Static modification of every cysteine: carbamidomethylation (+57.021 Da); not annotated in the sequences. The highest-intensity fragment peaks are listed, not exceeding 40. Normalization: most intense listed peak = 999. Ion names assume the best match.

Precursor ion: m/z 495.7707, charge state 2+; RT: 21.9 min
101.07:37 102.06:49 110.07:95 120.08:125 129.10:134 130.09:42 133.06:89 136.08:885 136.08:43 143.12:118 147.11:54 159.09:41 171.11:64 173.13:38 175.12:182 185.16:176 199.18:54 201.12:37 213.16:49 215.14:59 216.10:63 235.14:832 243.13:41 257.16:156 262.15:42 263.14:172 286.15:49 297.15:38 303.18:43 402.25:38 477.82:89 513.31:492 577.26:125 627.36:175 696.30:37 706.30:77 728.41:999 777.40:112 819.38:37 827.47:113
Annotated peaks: 175.12 = y1, 303.18 = y2, 513.31 = y4, 257.16 = y4++, 627.36 = y5, 728.41 = y6, 827.47 = y7, 263.14 = b2, 286.15 = y2-NH3, 235.14 = a2, 173.13 = internal VT-CO, 201.12 = internal VT, 216.10 = internal TN, 101.07 = imm Q, 136.08 = imm Y
Hits:
1) YVTNPIQR (confidence 99%)
PTMs: none; Cleavages seen: 6 of 7; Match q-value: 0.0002; Protein: Conserved protein (Rv0523c, O06389); Protein's organism: Mycobacterium tuberculosis

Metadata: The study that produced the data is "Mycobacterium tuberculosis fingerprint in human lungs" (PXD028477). The study covers Homo sapiens and Mycobacterium tuberculosis H37Rv. Conditions of this sample: material: exhaled breath condensate; extract: total protein, trypsin digest. Cleavage enzyme: trypsin. Data were collected on Q Exactive HF-X.